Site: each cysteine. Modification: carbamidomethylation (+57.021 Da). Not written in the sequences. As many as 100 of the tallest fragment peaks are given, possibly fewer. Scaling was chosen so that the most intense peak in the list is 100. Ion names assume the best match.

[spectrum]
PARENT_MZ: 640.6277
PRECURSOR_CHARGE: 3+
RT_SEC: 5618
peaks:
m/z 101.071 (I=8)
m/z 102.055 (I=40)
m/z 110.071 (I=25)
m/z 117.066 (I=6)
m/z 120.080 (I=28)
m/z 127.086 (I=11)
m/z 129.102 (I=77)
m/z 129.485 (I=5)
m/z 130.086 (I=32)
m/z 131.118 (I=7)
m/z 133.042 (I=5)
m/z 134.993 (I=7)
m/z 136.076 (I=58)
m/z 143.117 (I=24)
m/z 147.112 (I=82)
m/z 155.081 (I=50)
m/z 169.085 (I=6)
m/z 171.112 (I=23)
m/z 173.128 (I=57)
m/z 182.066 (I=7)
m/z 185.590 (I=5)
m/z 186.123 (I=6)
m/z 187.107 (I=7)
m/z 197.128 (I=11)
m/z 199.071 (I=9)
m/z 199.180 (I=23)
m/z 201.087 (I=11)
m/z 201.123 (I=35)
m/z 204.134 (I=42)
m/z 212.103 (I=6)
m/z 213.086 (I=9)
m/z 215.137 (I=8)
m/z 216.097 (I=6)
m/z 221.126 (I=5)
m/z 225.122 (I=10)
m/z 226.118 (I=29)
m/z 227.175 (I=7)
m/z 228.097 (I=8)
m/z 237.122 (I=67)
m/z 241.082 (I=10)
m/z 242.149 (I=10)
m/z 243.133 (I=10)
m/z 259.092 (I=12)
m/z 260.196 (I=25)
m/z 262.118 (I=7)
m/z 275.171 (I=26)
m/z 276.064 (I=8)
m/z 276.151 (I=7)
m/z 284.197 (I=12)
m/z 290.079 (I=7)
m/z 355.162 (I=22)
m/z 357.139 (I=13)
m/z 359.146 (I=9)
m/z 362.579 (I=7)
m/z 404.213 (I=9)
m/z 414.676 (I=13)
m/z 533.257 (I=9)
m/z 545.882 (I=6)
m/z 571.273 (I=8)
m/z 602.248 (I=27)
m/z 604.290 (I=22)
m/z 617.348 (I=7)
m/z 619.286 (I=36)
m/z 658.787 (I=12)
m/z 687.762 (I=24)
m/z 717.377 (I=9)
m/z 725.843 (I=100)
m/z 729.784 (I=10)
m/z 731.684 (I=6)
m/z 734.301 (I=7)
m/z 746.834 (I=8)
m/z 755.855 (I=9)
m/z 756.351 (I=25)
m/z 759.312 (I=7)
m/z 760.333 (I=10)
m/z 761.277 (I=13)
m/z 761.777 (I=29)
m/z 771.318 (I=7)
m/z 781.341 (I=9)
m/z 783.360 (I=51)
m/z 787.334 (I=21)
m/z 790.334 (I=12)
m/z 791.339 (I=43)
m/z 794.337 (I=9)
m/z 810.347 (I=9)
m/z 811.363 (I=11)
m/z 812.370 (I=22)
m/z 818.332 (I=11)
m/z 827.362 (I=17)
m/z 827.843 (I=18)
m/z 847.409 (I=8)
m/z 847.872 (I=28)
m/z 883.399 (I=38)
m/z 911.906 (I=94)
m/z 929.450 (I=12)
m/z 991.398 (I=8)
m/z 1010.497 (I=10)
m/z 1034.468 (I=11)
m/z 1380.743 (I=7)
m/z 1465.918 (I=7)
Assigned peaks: [(147.11, "y(1)"), (204.13, "y(2)"), (275.17, "y(3)"), (404.21, "y(4)"), (533.26, "y(5)"), (604.29, "y(6)"), (717.38, "y(7)"), (929.45, "y(9)"), (725.84, "y(13)(2+)"), (783.36, "y(14)(2+)"), (847.87, "y(15)(2+)"), (883.40, "y(16)(2+)"), (911.91, "y(17)(2+)"), (155.08, "b(2)"), (226.12, "b(3)"), (355.16, "b(4)"), (414.68, "b(8)(2+)"), (991.40, "b(9)"), (602.25, "b(11)(2+)"), (658.79, "b(12)(2+)"), (129.10, "y(1)-18"), (130.09, "y(1)-17"), (186.12, "y(2)-18"), (187.11, "y(2)-17"), (810.35, "b(8)-18"), (127.09, "a(2)"), (201.09, "internal AE"), (213.09, "internal PD"), (241.08, "internal EE-18"), (259.09, "internal EE"), (102.06, "immonium E"), (136.08, "immonium Y")]
Match: PGAEN[+0.9840]SRDYPDLAEEAGK
Assignment confidence: 99%
Close rivals: n/a
Calculated monoisotopic mass: 1918.8545 Da; Precursor error: +3.5 ppm; Bonds covered: 14 of 17; Protein match: Sterol carrier protein 2 (SCP2, P22307); Residues: 27-44

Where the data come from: Sample from Homo sapiens. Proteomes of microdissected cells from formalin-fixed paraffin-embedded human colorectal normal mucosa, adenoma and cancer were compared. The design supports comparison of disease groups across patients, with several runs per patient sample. Sample conditions: material: colorectal tissue, microdissected cells (FFPE); clinical group: normal mucosa. Digested with trypsin. Spectra were acquired by HCD fragmentation.